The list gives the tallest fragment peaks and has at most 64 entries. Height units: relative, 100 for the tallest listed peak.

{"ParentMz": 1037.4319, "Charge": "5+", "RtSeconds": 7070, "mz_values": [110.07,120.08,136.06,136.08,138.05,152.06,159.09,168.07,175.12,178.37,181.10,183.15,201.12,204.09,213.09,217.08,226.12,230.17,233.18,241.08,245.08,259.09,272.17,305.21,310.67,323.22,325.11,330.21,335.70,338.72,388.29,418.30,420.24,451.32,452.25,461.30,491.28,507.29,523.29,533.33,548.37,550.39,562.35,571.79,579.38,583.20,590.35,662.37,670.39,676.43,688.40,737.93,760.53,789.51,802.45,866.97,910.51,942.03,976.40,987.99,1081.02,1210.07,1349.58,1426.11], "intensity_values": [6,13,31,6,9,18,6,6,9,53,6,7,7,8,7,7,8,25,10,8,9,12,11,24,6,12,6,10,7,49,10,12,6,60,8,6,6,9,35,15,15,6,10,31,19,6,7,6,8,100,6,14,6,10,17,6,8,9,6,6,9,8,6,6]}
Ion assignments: internal ED-CO at 217.08; internal PQ at 226.12; internal EE-H2O at 241.08; internal ED at 245.08; internal EE at 259.09; tag ion at 305.21; y3-NH3^2 at 330.21; y3^2 at 338.72; y1 at 451.32; b1 at 452.25; b2 at 523.29; y2-NH3 at 562.35; y2 at 579.38; y3 at 676.43; b7^2 at 688.40; b8^2 at 737.93; y4 at 789.51; b9^2 at 802.45; b10^2 at 866.97; b16-H3PO4^2 at 1210.07
Candidate: (+304.21)-M(+15.99)APPPK(+304.21)EVEEDS(+79.97)EDEEMS(+79.97)EDEDDS(+79.97)S(+79.97)GEEEVVIPQK(+304.21)
Estimated probability: 0.75

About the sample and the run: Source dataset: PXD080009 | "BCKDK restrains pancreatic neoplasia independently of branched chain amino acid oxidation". Sampled organism(s): Mus musculus. Enzymatic digestion was performed using trypsin. The measurements used Orbitrap Fusion Lumos as the mass spectrometer and HCD for fragmentation.